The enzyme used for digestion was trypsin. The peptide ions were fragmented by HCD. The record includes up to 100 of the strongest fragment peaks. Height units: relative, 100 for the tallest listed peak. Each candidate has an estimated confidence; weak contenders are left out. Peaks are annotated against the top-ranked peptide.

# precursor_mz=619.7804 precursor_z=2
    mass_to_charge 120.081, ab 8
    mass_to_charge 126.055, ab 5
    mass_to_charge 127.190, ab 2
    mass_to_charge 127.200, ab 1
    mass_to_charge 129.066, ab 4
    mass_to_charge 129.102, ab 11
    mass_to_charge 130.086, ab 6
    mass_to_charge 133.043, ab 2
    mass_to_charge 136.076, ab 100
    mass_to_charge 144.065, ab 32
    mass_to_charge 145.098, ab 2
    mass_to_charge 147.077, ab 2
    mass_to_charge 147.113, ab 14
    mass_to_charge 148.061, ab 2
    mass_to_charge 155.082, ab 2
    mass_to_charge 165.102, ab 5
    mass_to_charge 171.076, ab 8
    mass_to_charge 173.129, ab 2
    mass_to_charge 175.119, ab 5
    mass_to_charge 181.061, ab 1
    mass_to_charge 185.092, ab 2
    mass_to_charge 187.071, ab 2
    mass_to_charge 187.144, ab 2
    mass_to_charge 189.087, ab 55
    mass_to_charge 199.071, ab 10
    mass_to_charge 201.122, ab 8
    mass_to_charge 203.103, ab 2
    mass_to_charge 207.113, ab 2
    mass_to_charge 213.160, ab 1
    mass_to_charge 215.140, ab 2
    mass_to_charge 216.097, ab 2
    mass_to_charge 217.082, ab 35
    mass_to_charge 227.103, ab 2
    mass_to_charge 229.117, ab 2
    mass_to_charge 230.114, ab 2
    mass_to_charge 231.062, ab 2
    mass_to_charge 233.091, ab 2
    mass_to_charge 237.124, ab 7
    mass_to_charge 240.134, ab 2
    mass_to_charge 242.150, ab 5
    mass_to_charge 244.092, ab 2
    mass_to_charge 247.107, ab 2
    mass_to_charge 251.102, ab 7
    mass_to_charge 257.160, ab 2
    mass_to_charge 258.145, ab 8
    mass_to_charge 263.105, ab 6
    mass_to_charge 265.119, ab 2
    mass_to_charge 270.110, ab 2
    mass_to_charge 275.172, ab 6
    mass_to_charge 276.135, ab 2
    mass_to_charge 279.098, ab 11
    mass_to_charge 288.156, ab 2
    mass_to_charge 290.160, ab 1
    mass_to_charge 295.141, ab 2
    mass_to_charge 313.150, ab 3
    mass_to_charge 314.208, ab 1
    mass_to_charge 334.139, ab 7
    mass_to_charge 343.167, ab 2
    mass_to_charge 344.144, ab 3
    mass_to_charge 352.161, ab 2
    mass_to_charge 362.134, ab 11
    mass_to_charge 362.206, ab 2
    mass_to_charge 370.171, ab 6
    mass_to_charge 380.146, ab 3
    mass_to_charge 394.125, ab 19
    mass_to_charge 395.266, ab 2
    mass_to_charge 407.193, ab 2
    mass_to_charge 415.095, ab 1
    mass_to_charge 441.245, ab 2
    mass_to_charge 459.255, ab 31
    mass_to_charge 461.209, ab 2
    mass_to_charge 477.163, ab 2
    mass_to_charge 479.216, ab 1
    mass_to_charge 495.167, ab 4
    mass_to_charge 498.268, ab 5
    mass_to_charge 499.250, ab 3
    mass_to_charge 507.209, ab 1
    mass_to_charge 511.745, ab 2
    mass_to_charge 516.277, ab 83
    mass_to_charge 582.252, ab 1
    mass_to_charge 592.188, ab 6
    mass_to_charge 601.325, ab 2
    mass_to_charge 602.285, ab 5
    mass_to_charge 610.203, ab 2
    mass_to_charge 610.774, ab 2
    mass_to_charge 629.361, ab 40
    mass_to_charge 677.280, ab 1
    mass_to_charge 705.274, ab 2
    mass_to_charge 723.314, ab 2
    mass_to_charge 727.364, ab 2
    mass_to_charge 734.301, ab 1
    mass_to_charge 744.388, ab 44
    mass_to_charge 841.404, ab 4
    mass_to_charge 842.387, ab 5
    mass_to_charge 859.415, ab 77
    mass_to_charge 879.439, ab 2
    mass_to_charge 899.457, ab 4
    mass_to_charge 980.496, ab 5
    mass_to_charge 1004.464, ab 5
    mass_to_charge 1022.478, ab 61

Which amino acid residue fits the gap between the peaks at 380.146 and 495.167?
With a residue mass of 115.027, aspartate (D) matches the gap of 115.021.

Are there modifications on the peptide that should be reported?
The answer is no.

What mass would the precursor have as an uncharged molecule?
Applying (m/z − 1.00728) × 2 yields 1237.546 Da.

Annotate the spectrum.
y1-H2O (129.102) | y1-NH3 (130.086) | imm. Y (136.076) | y1 (147.113) | internal GP (155.082) | internal PS (185.092) | a2 (189.087) | b2-H2O (199.071) | internal DL-CO (201.122) | internal SQ (216.097) | b2 (217.082) | internal DL (229.117) | internal DD (231.062) | internal TY-CO (237.124) | internal TY-H2O (247.107) | internal YD-CO (251.102) | y2-H2O (257.160) | y2-NH3 (258.145) | internal TY (265.119) | y2 (275.172) | internal YD (279.098) | internal PSQ-H2O (295.141) | internal PSQ (313.150) | internal DDL (344.144) | b3-H2O (362.134) | y3 (362.206) | internal GPSQ (370.171) | b3 (380.146) | internal YDD (394.125) | y4-H2O (441.245) | y4 (459.255) | b4-H2O (477.163) | b4 (495.167) | y5-H2O (498.268) | y5-NH3 (499.250) | internal YDDL (507.209) | y9^2 (511.745) | y5 (516.277) | b5-H2O (592.188) | b5 (610.203) | precursor-H2O^2 (610.774) | y6 (629.361) | b6-H2O (705.274) | y7-NH3 (727.364) | y7 (744.388) | y8-H2O (841.404) | y8-NH3 (842.387) | y8 (859.415) | y9-H2O (1004.464) | y9 (1022.478)

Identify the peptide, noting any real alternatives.
#1 DTYDDLGPSQK 99%